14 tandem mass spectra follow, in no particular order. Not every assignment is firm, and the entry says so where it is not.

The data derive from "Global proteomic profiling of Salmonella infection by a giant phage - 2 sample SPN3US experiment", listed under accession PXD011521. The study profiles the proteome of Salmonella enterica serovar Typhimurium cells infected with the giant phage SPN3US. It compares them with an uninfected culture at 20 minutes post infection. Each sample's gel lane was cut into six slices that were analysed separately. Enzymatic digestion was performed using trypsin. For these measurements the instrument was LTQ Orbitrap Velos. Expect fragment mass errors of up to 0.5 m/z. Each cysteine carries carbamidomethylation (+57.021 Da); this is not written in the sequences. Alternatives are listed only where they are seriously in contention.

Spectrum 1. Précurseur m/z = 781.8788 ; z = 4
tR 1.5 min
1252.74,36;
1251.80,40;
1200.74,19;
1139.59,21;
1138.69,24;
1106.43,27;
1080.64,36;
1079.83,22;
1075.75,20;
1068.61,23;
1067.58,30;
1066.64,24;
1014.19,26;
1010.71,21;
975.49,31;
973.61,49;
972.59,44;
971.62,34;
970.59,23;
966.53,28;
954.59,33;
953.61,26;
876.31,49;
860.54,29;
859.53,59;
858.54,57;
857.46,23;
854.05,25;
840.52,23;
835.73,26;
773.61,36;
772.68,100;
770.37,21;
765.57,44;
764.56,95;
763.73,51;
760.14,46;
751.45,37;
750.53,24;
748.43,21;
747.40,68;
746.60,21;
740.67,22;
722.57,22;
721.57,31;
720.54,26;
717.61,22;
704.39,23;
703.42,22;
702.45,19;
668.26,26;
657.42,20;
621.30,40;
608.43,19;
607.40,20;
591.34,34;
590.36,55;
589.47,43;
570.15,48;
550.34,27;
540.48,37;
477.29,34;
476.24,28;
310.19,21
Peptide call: EYHLLNPVIVDCTSSQAVADQYADFLR
Confidence in the match: 90%
Modifications: only the fixed ones | Theoretical neutral mass: 3123.4972 Da | Precursor error: -3.5 ppm | Matched intensity: 9% | Bonds covered: 6 of 26 | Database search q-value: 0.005
Peaks accounted for:
550.34,y4
621.30,y5
770.37,b6
966.53,b8
540.48,b9 2+
1014.19,b18 2+
1079.83,y19 2+ or b9

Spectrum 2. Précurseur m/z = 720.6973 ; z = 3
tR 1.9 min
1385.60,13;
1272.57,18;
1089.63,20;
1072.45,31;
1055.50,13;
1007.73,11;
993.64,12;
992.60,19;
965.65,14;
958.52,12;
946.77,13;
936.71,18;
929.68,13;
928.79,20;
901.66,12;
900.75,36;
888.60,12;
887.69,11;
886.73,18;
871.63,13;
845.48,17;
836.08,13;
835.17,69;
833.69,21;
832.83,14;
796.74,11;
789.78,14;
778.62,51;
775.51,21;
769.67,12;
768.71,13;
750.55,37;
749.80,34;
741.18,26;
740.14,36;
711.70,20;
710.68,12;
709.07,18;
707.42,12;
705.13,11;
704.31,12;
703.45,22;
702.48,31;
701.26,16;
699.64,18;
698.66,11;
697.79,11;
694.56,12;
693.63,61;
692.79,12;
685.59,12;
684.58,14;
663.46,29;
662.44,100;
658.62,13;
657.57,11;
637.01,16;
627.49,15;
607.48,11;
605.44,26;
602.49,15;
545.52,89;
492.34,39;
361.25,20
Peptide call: GLVDEINTSDEVILGLMEGR
Confidence in the match: 85%
Could also be: none of these, probability 15%
Modifications: none | Theoretical neutral mass: 2159.0780 Da | Precursor error: -3.7 ppm | Matched intensity: 39% | Bonds covered: 8 of 19 | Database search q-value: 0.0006
Peaks accounted for:
361.25,y3
492.34,y4
605.44,y5
662.44,y6
775.51,y7
888.60,y8
710.68,y13 2+
627.49,b6
637.01,b12 2+
693.63,b13 2+
749.80,b14 2+
778.62,b15 2+
835.17,b16 2+
900.75,b17 2+
684.58,b13-H2O 2+
663.46,y6 iso1

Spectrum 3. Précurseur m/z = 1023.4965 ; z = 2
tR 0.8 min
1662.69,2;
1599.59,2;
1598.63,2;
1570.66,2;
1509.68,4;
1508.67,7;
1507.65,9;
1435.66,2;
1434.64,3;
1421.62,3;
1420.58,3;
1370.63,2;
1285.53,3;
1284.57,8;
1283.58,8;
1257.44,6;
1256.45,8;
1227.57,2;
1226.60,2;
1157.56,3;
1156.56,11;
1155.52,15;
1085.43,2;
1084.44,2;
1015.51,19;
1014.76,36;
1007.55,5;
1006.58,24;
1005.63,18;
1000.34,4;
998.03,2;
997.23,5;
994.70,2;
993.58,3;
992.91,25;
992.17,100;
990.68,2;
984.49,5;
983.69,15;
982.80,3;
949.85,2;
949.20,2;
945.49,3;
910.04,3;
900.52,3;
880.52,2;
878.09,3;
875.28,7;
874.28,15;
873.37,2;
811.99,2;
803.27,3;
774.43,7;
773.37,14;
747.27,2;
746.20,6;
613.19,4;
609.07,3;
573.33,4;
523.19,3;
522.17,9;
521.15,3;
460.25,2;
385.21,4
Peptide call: QGTHDSHGAPLGDAEIALTR
Confidence in the match: 99%
Modifications: none | Theoretical neutral mass: 2044.9926 Da | Precursor error: -6.9 ppm | Matched intensity: 42% | Bonds covered: 10 of 19 | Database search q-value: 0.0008
Peaks accounted for:
460.25,y4
573.33,y5
773.37,y7
945.49,y9
1155.52,y11
1226.60,y12
1283.58,y13
1420.58,y14
1507.65,y15
880.52,y17 2+
521.15,b5-H2O
522.17,b5-NH3
609.07,b6-NH3
746.20,b7-NH3
803.27,b8-NH3
874.28,b9-NH3
1084.44,b11-NH3
1256.45,b13-NH3
1014.76,parent-H2O 2+
523.19,b5-NH3 iso1
747.27,b7-NH3 iso1
774.43,y7 iso1
875.28,b9-NH3 iso1
1156.56,y11 iso1
1227.57,y12 iso1
1257.44,b13-NH3 iso1
1284.57,y13 iso1
1421.62,y14 iso1
1508.67,y15 iso1

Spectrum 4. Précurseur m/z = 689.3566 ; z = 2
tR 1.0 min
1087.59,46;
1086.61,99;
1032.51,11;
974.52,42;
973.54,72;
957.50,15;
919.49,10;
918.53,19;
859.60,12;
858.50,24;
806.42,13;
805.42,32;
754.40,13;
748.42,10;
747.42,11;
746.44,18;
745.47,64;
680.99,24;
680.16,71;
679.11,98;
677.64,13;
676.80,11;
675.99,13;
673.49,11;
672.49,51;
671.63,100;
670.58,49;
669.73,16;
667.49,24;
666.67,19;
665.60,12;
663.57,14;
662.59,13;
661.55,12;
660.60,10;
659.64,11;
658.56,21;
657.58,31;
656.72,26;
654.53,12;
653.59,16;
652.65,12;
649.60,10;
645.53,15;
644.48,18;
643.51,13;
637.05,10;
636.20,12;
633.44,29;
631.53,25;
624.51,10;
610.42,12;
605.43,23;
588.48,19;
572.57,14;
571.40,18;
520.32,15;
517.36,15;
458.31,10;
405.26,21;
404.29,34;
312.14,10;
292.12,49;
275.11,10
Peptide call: YQIDINNLTQR
Confidence in the match: 99%
Modifications: none | Theoretical neutral mass: 1376.7048 Da | Precursor error: -4.5 ppm | Matched intensity: 34% | Bonds covered: 7 of 10 | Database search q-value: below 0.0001
Peaks accounted for:
404.29,y3
517.36,y4
631.53,y5
745.47,y6
858.50,y7
973.54,y8
1086.61,y9
292.12,b2
405.26,b3
520.32,b4
633.44,b5
275.11,b2-NH3
957.50,b8-NH3
746.44,y6 iso1
859.60,y7 iso1
1087.59,y9 iso1

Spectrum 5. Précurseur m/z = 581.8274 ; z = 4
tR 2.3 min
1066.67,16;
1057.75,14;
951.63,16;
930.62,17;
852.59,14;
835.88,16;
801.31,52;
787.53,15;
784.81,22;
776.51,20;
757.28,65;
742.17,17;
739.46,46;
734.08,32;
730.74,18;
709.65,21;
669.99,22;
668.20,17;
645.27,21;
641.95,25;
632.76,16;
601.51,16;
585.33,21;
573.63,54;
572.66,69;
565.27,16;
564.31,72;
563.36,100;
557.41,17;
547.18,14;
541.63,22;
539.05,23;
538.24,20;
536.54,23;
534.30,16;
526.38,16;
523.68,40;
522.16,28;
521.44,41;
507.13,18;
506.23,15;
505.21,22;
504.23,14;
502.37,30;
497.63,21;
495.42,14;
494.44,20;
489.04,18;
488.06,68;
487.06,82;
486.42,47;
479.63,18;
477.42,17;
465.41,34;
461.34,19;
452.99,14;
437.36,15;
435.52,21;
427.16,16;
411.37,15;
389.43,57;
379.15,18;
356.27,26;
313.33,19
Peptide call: AGTGIDELLDAILLQAEVLELK
Confidence in the match: 90%
Modifications: none | Theoretical neutral mass: 2323.2886 Da | Precursor error: -3.5 ppm | Matched intensity: 18% | Bonds covered: 8 of 21 | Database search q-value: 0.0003
Peaks accounted for:
389.43,y3
502.37,y4
601.51,y5
801.31,y7
465.41,y8 2+
784.81,y14 2+
757.28,b8
585.33,b12 2+
641.95,b13 2+

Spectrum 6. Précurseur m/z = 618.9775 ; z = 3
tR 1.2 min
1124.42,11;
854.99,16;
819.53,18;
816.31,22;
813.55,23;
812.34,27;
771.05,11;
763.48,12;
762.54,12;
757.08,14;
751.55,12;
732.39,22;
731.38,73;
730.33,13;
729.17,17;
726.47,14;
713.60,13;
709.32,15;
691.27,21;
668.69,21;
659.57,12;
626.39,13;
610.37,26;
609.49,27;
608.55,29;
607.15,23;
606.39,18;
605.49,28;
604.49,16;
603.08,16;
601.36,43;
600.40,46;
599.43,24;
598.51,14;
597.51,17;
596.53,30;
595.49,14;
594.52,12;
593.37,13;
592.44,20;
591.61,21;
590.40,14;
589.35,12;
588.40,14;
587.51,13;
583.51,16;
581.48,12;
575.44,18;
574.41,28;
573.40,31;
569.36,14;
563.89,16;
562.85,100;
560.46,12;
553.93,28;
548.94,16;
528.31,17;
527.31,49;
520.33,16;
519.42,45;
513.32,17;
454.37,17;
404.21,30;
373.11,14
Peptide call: TRAETFGFDVIVDDAAK
Confidence in the match: 99%
Modifications: none | Theoretical neutral mass: 1853.9159 Da | Precursor error: -2.8 ppm | Matched intensity: 26% | Bonds covered: 6 of 16 | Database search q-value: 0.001
Peaks accounted for:
404.21,y4
519.42,y5
731.38,y7
513.32,b9 2+
1124.42,b10
562.85,b10 2+
726.47,b13 2+
819.53,b15 2+
854.99,b16 2+
520.33,y5 iso1
732.39,y7 iso1

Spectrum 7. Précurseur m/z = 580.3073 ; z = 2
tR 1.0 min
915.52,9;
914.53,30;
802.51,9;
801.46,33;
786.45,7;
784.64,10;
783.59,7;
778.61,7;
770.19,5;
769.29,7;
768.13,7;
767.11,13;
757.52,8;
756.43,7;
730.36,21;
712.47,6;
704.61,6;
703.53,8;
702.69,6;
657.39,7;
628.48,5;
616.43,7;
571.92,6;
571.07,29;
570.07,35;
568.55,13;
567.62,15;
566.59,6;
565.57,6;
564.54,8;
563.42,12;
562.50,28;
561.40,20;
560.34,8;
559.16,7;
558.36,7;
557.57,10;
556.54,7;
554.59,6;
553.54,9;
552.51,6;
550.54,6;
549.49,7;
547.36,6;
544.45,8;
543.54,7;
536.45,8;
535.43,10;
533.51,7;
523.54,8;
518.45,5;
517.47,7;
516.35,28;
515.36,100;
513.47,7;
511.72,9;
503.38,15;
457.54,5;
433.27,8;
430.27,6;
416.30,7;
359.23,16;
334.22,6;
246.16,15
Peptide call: NMLANLEQVK
Confidence in the match: 99%
Modifications: none | Theoretical neutral mass: 1158.6067 Da | Precursor error: -5.7 ppm | Matched intensity: 25% | Bonds covered: 7 of 9 | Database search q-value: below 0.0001
Peaks accounted for:
503.38,y4
616.43,y5
730.36,y6
801.46,y7
914.53,y8
523.54,y9 2+
359.23,b3
430.27,b4
657.39,b6
786.45,b7
712.47,y6-H2O
246.16,b2 or y2
802.51,y7 iso1
915.52,y8 iso1

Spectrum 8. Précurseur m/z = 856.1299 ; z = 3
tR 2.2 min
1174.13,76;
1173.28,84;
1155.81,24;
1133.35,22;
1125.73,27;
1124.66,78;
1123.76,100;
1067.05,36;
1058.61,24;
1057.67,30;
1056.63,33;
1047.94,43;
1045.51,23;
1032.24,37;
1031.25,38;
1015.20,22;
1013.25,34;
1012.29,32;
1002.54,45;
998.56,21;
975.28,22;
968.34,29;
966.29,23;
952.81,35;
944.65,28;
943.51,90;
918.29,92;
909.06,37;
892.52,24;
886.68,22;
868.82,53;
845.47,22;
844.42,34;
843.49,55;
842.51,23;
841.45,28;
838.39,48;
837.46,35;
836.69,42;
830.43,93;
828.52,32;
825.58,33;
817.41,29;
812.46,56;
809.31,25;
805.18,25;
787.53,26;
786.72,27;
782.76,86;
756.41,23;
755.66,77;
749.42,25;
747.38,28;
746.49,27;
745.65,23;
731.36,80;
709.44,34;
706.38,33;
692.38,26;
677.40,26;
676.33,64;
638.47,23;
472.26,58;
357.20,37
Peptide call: IVNAENTLLNEAEVLIVCVDPLK
Confidence in the match: 90%
Modifications: only the fixed ones | Theoretical neutral mass: 2565.3724 Da | Precursor error: -1.8 ppm | Matched intensity: 25% | Bonds covered: 8 of 22 | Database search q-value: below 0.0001
Peaks accounted for:
357.20,y3
472.26,y4
731.36,y6
830.43,y7
943.51,y8
1056.63,y9
1155.81,y10
706.38,b13 2+
812.46,b15 2+
868.82,b16 2+
998.56,b18 2+
1047.94,b19 2+
944.65,y8 iso1

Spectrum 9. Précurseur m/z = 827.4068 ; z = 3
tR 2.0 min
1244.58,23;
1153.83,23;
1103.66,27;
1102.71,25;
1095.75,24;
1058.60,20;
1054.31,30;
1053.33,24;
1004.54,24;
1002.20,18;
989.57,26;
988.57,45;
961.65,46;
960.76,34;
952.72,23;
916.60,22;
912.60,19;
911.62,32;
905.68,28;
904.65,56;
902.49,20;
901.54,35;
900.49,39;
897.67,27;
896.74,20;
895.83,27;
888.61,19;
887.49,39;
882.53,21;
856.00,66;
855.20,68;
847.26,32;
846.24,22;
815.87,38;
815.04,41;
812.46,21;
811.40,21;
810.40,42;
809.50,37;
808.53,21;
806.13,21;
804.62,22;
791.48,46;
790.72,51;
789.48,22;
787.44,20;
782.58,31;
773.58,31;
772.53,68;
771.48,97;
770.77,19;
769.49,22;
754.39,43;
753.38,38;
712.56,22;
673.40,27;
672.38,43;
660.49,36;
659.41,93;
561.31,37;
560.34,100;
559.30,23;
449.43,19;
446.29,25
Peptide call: VDTGSVLVESAGETM[+15.9949]TDIVNAVTR
Confidence in the match: 99%
Modifications: oxidation on M15 | Theoretical neutral mass: 2479.2112 Da | Precursor error: -5.1 ppm | Matched intensity: 47% | Bonds covered: 13 of 23 | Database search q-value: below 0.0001
Peaks accounted for:
446.29,y4
560.34,y5
659.41,y6
772.53,y7
887.49,y8
988.57,y9
790.72,y15 2+
961.65,y18 2+
559.30,b6
672.38,b7
771.48,b8
900.49,b9
1058.60,b11
1244.58,b13
911.62,b18 2+
1153.83,b23 2+
1002.20,y19-H2O 2+
882.53,b9-H2O
855.20,b17 2+ or y16 2+
561.31,y5 iso1
660.49,y6 iso1
773.58,y7 iso1
888.61,y8 iso1
989.57,y9 iso1

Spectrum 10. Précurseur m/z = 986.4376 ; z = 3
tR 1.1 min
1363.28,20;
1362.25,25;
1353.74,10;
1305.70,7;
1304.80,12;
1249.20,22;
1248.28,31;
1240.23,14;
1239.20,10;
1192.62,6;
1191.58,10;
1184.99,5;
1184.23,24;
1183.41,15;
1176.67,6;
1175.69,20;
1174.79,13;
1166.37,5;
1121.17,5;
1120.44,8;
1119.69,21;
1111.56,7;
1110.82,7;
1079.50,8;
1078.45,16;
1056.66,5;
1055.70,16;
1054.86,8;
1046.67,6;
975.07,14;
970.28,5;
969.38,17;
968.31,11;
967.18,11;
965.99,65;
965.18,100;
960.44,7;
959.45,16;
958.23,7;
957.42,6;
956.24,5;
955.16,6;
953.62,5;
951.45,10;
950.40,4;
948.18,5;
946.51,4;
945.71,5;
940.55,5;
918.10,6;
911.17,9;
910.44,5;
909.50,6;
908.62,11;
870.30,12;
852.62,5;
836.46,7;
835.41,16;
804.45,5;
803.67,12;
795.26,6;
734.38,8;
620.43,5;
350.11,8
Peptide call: SM[+15.9949]DLEQECETLREELNETNSETKR
Confidence in the match: 99%
Modifications: oxidation on M2 | Theoretical neutral mass: 2956.3026 Da | Precursor error: -3.9 ppm | Matched intensity: 33% | Bonds covered: 13 of 23 | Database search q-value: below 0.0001
Peaks accounted for:
620.43,y5
734.38,y6
835.41,y7
1078.45,y9
1191.58,y10
803.67,y13 2+
975.07,y16 2+
1054.86,y17 2+
1119.69,y18 2+
1183.41,y19 2+
1248.28,y20 2+
1304.80,y21 2+
870.30,y21 3+
1362.25,y22 2+
908.62,y22 3+
350.11,b3
940.55,b15 2+
1239.20,y20-H2O 2+ or b10
836.46,y7 iso1
1079.50,y9 iso1
1192.62,y10 iso1

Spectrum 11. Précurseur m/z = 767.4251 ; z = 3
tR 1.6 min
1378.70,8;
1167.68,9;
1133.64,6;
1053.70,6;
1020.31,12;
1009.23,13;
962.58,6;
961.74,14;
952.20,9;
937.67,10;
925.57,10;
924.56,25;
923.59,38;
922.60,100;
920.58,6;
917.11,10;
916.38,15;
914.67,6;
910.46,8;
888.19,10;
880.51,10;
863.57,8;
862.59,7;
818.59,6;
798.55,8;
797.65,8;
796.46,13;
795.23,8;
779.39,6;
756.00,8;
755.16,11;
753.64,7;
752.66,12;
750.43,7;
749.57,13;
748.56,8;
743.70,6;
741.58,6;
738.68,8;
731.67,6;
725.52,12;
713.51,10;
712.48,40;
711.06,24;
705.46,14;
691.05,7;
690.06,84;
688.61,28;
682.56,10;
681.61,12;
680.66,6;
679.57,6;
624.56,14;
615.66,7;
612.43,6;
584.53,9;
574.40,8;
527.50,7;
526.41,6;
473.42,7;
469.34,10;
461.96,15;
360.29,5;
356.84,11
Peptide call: AVINAGPGSLGPVNMPIPVIIDR
Confidence in the match: 99%
Modifications: none | Theoretical neutral mass: 2299.2722 Da | Precursor error: -8.1 ppm | Matched intensity: 59% | Bonds covered: 11 of 22 | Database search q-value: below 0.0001
Peaks accounted for:
712.48,y6
356.84,y6 2+
922.60,y8
461.96,y8 2+
1053.70,y9
527.50,y9 2+
1167.68,y10
584.53,y10 2+
711.06,y13 2+
888.19,y17 2+
916.38,y18 2+
952.20,y19 2+
1009.23,y20 2+
526.41,b6
880.51,b10
937.67,b11
1133.64,b13
624.56,b14 2+
1378.70,b15
690.06,b15 2+
738.68,b16 2+
795.23,b17 2+
862.59,b10-H2O
863.57,b10-NH3
920.58,b11-NH3
469.34,b5 or b11 2+
713.51,y6 iso1
923.59,y8 iso1

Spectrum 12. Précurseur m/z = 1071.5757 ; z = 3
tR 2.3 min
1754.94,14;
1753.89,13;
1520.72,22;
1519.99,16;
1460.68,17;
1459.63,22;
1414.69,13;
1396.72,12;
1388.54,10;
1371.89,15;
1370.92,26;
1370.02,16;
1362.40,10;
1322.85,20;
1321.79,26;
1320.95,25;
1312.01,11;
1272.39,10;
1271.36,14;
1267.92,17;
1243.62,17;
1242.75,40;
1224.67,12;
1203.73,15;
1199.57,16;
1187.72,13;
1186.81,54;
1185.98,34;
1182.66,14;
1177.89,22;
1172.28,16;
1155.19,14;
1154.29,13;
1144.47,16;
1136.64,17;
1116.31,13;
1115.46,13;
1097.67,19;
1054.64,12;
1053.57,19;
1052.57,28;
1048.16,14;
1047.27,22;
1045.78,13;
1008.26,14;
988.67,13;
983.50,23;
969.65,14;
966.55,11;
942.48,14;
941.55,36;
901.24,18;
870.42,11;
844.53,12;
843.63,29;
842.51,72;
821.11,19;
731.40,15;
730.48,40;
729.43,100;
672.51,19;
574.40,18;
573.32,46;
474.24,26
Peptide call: LQNTISNVLSETLNLLDM[+15.9949]QQVLGVVDALR
Confidence in the match: 30%
Could also be: LQNTISNVLSETLNLLDM[+15.9949]QQVIGVVDALR, probability 30%; LQNTISNVLSETLNLLDM[+15.9949]QQVLGVVDAIR, probability 30%
The sequence fits with Ile and with Leu.
Peaks accounted for, taking the likeliest candidate:
474.24,y4
573.32,y5
672.51,y6
729.43,y7
842.51,y8
941.55,y9
1459.63,y13
1115.46,y20 2+
1172.28,y21 2+
870.42,b8
983.50,b9
1199.57,b11
821.11,b15 2+
1753.89,b16
1136.64,b20 2+
1185.98,b21 2+
1242.75,b22 2+
1271.36,b23 2+
1320.95,b24 2+
1519.99,b28 2+
966.55,b9-NH3
1182.66,b11-NH3
1396.72,b13-NH3
1052.57,b10-H2O or y10-NH3
574.40,y5 iso1
730.48,y7 iso1
942.48,y9 iso1
1460.68,y13 iso1
1754.94,b16 iso1

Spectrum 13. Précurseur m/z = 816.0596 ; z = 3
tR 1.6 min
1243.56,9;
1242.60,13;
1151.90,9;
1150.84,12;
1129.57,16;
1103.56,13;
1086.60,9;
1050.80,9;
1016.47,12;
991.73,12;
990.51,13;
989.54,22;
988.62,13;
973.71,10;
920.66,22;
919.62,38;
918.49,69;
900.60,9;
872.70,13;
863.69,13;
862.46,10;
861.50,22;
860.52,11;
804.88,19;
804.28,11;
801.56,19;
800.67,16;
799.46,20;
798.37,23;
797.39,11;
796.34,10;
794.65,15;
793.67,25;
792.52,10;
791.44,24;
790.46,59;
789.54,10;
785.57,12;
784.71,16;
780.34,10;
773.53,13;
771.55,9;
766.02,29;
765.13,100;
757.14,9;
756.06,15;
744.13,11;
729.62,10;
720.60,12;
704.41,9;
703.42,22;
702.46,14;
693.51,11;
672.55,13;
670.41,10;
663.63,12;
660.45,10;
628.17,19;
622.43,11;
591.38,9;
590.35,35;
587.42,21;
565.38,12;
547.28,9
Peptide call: DPASLDAMNTLLTNAGASLNEAEK
Confidence in the match: 99%
Modifications: none | Theoretical neutral mass: 2445.1693 Da | Precursor error: -5.0 ppm | Matched intensity: 53% | Bonds covered: 13 of 23 | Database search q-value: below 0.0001
Peaks accounted for:
590.35,y5
703.42,y6
790.46,y7
861.50,y8
918.49,y9
989.54,y10
1103.56,y11
670.41,b7
1016.47,b10
1129.57,b11
1242.60,b12
672.55,b13 2+
729.62,b14 2+
765.13,b15 2+
793.67,b16 2+
872.70,b18 2+
1050.80,b21 2+
1150.84,b23 2+
591.38,y5 iso1
704.41,y6 iso1
791.44,y7 iso1
862.46,y8 iso1
919.62,y9 iso1
990.51,y10 iso1
1243.56,b12 iso1

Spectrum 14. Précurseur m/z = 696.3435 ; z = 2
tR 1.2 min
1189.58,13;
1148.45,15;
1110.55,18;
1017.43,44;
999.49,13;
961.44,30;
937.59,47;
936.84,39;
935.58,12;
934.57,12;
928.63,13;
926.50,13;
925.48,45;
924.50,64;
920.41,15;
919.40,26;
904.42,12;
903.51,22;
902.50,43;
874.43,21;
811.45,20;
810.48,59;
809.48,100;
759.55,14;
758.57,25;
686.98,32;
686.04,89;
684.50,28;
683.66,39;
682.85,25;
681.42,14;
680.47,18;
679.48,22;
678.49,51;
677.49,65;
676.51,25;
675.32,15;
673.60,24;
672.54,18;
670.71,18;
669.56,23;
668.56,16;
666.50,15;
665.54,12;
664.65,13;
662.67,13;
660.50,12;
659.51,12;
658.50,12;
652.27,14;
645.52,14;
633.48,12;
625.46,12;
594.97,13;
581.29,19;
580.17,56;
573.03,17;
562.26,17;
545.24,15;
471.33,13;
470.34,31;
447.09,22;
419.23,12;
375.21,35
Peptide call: MADLSDTLAVMPK
Confidence in the match: 90%
Modifications: none | Theoretical neutral mass: 1390.6836 Da | Precursor error: -8.0 ppm | Matched intensity: 12% | Bonds covered: 7 of 12 | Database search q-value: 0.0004
Peaks accounted for:
375.21,y3
545.24,y5
658.50,y6
874.43,y8
961.44,y9
1189.58,y11
1017.43,b10
1148.45,b11
999.49,b10-H2O